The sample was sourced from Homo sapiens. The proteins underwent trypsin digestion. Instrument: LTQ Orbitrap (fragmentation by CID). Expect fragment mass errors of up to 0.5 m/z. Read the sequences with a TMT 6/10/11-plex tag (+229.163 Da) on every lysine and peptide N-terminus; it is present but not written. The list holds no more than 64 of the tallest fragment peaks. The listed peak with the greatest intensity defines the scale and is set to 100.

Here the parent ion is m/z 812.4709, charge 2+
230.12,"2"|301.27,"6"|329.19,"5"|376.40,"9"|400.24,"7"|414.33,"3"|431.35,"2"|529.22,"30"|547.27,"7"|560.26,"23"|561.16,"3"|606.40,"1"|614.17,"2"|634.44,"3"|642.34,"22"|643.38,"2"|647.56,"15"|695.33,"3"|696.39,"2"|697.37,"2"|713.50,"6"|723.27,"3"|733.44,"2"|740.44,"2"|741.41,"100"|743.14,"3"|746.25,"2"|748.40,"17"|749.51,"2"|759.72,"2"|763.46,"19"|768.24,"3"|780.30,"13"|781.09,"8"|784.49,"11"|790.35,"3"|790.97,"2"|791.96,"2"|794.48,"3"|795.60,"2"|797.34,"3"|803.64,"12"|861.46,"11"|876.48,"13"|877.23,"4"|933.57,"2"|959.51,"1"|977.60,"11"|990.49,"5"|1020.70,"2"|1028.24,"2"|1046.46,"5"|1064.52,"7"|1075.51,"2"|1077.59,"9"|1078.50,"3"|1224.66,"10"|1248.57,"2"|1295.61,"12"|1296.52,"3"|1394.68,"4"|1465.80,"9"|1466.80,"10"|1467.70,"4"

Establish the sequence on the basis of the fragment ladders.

Converting the precursor at m/z 812.4709 (2+) to neutral mass gives 1622.927 Da.

Stepping through the y ions from the C-terminus, beginning from water plus a proton (19.018):
y1 376.40: +357.38 = K(+229.16)
y3 560.26: +183.86 = a gap consistent with A + L/I, or P + S
y4 647.56: +87.30 = S
y5 748.40: +100.84 = T
y6 861.46: +113.06 = L/I
y7 990.49: +129.03 = E
y8 1077.59: +87.10 = S
y9 1224.66: +147.07 = F
y10 1295.61: +70.95 = A
From the last y ion to the intact peptide (MH+): 328.32 = V with the terminal +229.16

Take a proton (1.007) as the start and read the b series from the N-terminus:
b1 329.19: +328.18 = V with the terminal +229.16
b2 400.24: +71.05 = A
b3 547.27: +147.03 = F
b4 634.44: +87.17 = S
b5 763.46: +129.02 = E
b6 876.48: +113.02 = L/I
b7 977.60: +101.12 = T
b8 1064.52: +86.92 = S
b10 1248.57: +184.05 = a gap consistent with A + L/I, or P + S
From the end of the b ladder to the whole peptide (MH+, less water): 357.35 = K(+229.16)

These singly charged ions give only part of the sequence: VAFSELTS<184.05>K. I and L are not distinguished.

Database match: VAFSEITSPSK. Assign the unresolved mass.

- PS: calculated 184.085, observed 184.05
Calculated mass 1622.929 Da; observed 1622.927 Da.

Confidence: almost certain
Ions assigned: a1 301.27, b1 329.19, y1 376.40, b2 400.24, b3-H2O 529.22, b3 547.27, y3 560.26, y3 13C 561.16, b4 634.44, y4 647.56, y5 748.40, y5 13C 749.51, b5 763.46, parent-H2O++ 803.64, y6 861.46, b6 876.48, b7-H2O 959.51, b7 977.60, y7 990.49, b8-H2O 1046.46, b8 1064.52, y8 1077.59, y8 13C 1078.50, y9 1224.66, b10 1248.57, y10 1295.61, y10 13C 1296.52